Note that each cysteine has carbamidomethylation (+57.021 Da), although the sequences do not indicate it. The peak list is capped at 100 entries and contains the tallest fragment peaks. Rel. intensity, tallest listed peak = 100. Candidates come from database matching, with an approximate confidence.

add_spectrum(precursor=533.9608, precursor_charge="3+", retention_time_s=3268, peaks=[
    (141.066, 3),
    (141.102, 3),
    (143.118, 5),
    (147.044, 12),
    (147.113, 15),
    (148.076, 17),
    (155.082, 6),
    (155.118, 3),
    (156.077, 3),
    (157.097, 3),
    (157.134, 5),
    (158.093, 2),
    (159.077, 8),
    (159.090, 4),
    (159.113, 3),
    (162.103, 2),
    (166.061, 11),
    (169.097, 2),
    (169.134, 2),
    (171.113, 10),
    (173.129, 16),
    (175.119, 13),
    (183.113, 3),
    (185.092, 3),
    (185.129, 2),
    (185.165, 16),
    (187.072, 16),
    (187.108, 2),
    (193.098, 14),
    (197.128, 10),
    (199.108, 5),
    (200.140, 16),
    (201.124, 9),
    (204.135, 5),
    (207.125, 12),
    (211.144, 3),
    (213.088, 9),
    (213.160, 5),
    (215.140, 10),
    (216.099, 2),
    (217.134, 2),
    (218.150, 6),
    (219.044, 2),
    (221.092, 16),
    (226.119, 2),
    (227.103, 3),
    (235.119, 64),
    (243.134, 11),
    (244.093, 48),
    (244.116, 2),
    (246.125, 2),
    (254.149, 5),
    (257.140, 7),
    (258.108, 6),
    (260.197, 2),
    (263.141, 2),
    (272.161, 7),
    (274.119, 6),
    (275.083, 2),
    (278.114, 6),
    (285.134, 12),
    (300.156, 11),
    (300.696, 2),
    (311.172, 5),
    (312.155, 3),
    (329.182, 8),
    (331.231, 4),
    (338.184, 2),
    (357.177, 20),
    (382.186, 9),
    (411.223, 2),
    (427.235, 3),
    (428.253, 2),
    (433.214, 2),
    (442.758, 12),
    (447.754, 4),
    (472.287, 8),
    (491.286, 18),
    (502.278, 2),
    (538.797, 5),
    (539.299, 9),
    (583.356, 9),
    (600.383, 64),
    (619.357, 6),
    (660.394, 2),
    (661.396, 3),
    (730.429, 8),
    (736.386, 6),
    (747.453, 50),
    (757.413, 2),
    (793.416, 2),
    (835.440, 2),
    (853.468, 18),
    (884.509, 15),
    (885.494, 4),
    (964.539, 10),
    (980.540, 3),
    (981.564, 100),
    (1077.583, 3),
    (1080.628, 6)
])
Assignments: y(1) +K = 147.113; y(5) = 600.383; y(5)²⁺ = 300.696; y(6) +F = 747.453; y(7) +H = 884.509; y(7)²⁺ = 442.758; y(8) +P = 981.564; y(8)²⁺ = 491.286; y(9) +V = 1080.628; b(2) +YG = 221.092; b(3) +G = 278.114; y(5)-NH3 = 583.356; y(6)-NH3 = 730.429; y(8)-NH3 = 964.539; a(2) = 193.098; int. GGE = 244.093; int. GEL = 300.156; int. GGEL = 357.177; int. PHF = 382.186; int. FPTR = 502.278; int. PHFPTR = 736.386
What it could be:
#1 YGGELVPHFPTRVK, 0.99
Precursor error: +2.3 ppm
Bond coverage: 8 of 13
Source protein: Filamin B (FLNB, A0A5F5PVA4)
Order not fixed by the main ion series: Y1-G2, E4-L5, P10-V13

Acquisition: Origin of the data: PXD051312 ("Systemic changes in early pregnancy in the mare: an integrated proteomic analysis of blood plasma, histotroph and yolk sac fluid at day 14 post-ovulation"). Species sampled: Equus caballus. The protease used was trypsin. Fragmentation was done with HCD.